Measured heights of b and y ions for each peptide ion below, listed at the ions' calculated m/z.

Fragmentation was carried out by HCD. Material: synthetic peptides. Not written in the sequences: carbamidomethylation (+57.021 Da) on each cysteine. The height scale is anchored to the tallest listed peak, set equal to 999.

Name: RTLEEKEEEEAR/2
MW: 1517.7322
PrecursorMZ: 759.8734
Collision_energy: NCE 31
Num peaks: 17
175.119 290 y1+
246.156 999 y2+
375.199 180 y3+
500.283 210 b4+
504.241 220 y4+
629.325 130 b5+
633.284 200 y5+
672.818 60 b11++
681.823 50 y11++
886.463 120 b7+
890.421 230 y7+
1015.505 190 b8+
1019.464 180 y8+
1144.548 200 b9+
1273.591 559 b10+
1344.628 110 b11+
1362.638 210 y11+

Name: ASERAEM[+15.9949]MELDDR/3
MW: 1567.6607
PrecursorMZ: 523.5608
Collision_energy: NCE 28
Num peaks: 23
159.076 130 b2+
175.119 230 y1+
203.090 30 y3++
290.146 579 y2+
322.654 50 b6++
389.674 30 y6++
396.171 480 b7++
405.173 350 y3+
444.220 50 b4+
461.691 40 b8++
515.257 170 b5+
518.257 999 y4+
526.213 50 b9++
641.282 60 y10++
644.300 340 b6+
647.299 559 y5+
705.803 509 y11++
749.319 579 y12++
778.340 460 y6+
791.335 629 b7+
922.376 210 b8+
925.375 50 y7+
1051.418 110 b9+

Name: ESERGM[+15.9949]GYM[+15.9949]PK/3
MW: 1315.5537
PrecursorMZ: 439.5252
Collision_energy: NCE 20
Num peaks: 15
147.113 10 y1+
217.082 20 b2+
244.166 190 y2+
277.636 30 y4++
306.147 80 y5++
379.664 130 y6++
391.201 210 y3+
408.175 170 y7++
486.225 679 y8++
550.747 420 y9++
554.264 170 y4+
594.263 200 y10++
611.286 999 y5+
758.321 20 y6+
815.343 80 y7+

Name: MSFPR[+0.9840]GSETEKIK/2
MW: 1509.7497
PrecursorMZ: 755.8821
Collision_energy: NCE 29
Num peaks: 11
147.113 30 y1+
219.080 60 b2+
260.197 50 y2+
366.148 20 b3+
388.292 20 y3+
573.312 999 y10++
646.846 260 y11++
690.362 60 y12++
834.457 30 y7+
891.478 410 y8+
1145.616 260 y10+

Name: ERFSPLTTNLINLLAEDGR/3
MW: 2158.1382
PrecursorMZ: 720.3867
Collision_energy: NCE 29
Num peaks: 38
175.119 20 y1+
232.140 230 y2+
286.151 20 b2+
309.156 30 b5++
347.167 120 y3+
365.698 20 b6++
387.211 10 y7++
416.222 110 b7++
444.233 20 y8++
466.745 30 b8++
476.210 250 y4+
500.775 30 y9++
520.251 90 b4+
523.767 200 b9++
547.247 769 y5+
557.317 10 y10++
580.309 639 b10++
614.338 80 y11++
636.851 90 b11++
660.331 789 y6+
693.872 130 b12++
715.386 30 y13++
730.388 210 b6+
750.414 340 b13++
773.415 260 y7+
806.956 10 b14++
831.436 160 b7+
887.458 999 y8+
932.484 100 b8+
1000.542 390 y9+
1046.526 360 b9+
1113.626 60 y10+
1159.611 290 b10+
1227.669 40 y11+
1272.695 70 b11+
1328.717 20 y12+
1386.738 30 b12+
1499.822 10 b13+

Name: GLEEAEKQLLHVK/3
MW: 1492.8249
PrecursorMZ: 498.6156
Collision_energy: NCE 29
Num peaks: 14
147.113 60 y1+
171.113 260 b2+
246.181 70 y2+
300.155 20 b3+
383.240 90 y3+
433.285 30 y7++
496.324 70 y4+
533.324 200 y9++
597.846 300 y10++
609.408 50 y5+
662.367 999 y11++
737.467 50 y6+
865.562 20 y7+
994.604 20 y8+

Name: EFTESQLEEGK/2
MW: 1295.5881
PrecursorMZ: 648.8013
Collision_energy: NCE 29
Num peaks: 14
147.113 20 y1+
204.134 280 y2+
277.118 240 b2+
333.177 240 y3+
378.166 60 b3+
462.219 340 y4+
507.209 20 b4+
510.746 90 y9++
575.304 340 y5+
584.280 20 y10++
703.362 230 y6+
790.394 999 y7+
919.437 400 y8+
1020.484 859 y9+

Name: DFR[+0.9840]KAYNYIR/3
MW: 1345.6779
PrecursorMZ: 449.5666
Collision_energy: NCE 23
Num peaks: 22
175.119 170 y1+
226.137 100 y3++
263.103 300 b2+
274.645 20 b4++
283.158 60 y4++
288.203 400 y2+
310.164 10 b5++
364.690 40 y5++
391.695 20 b6++
400.208 50 y6++
451.266 709 y3+
464.256 999 y7++
542.799 699 y8++
548.283 130 b4+
565.309 490 y4+
616.333 30 y9++
619.320 70 b5+
728.373 150 y5+
782.383 40 b6+
799.410 230 y6+
896.426 20 b7+
927.505 50 y7+

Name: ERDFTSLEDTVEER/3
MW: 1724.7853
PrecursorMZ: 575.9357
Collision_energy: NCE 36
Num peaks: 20
175.119 310 y1+
266.640 10 y4++
286.151 70 b2+
304.162 569 y2+
317.164 20 y5++
401.178 120 b3+
433.204 709 y3+
532.273 509 y4+
548.246 120 b4+
633.320 689 y5+
649.294 200 b5+
736.326 869 b6+
748.347 999 y6+
849.410 410 b7+
877.390 609 y7+
978.453 140 b8+
990.474 60 y8+
1077.506 40 y9+
1093.480 120 b9+
1194.527 20 b10+

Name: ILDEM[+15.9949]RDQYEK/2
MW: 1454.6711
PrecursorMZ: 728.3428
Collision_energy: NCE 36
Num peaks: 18
147.113 999 y1+
227.175 689 b2+
276.155 450 y2+
342.202 150 b3+
439.219 340 y3+
471.245 80 b4+
557.745 300 y8++
567.277 240 y4+
615.259 130 y9++
671.801 100 y10++
682.304 110 y5+
838.405 240 y6+
889.408 270 b7+
1017.467 300 b8+
1180.530 100 b9+
1229.510 360 y9+
1309.573 90 b10+
1342.594 120 y10+